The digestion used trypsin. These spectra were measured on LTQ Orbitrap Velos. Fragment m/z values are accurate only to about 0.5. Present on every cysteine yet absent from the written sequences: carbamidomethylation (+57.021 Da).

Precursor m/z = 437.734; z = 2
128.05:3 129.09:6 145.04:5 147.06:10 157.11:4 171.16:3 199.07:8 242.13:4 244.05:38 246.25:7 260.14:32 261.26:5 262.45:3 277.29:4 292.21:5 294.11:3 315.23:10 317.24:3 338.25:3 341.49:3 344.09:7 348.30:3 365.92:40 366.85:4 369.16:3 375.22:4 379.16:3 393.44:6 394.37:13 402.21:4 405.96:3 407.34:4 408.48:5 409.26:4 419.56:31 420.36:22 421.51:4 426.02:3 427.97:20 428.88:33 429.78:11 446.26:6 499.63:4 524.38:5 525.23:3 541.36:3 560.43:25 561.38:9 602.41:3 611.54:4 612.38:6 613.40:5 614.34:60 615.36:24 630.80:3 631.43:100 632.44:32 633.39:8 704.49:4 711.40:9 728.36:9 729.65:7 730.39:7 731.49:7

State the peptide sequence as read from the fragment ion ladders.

Neutral mass 873.453 Da (precursor m/z 437.734, 2+).

Start at 19.018 (water plus a proton) and follow the y series from the C-terminus:
y1 147.06: +128.04 = K/Q
y2 246.25: +99.19 = V
y3 317.24: +70.99 = A
y4 446.26: +129.02 = E
y5 560.43: +114.17 = N
y6 631.43: +71.00 = A
y7 730.39: +98.96 = V
Going from the last y ion to the whole peptide (MH+): 144.07 = a gap that fits G + S (order open)

b ladder (N-terminus first), start = proton (1.007):
b2 145.04: +144.03 = a gap that fits G + S (order open)
b3 244.05: +99.01 = V
b4 315.23: +71.18 = A
b 728.36: +413.13 = an unassigned stretch
Step from the last b ion to MH+ less water: 128.09 = K/Q

Combined: [gap 144.03]VANEAV(K/Q). These steps give only the mass of each gap.

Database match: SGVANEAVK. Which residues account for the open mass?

SG accounts for the 144.03 gap (calc. 144.053).
The peptide's calculated mass is 873.456 Da.

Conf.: secure, 99%
Fragment annotation:
| m/z | ion |
|---|---|
| 129.09 | y1-H2O |
| 145.04 | b2 |
| 147.06 | y1 |
| 244.05 | b3 |
| 246.25 | y2 |
| 315.23 | b4 |
| 317.24 | y3 |
| 365.92 | y7²⁺ |
| 394.37 | y8²⁺ |
| 428.88 | prec-H2O²⁺ |
| 446.26 | y4 |
| 560.43 | y5 |
| 561.38 | y5 M+1 |
| 631.43 | y6 |
| 632.44 | y6 M+1 |
| 711.40 | b8-NH3 |
| 728.36 | b8 |
| 730.39 | y7 |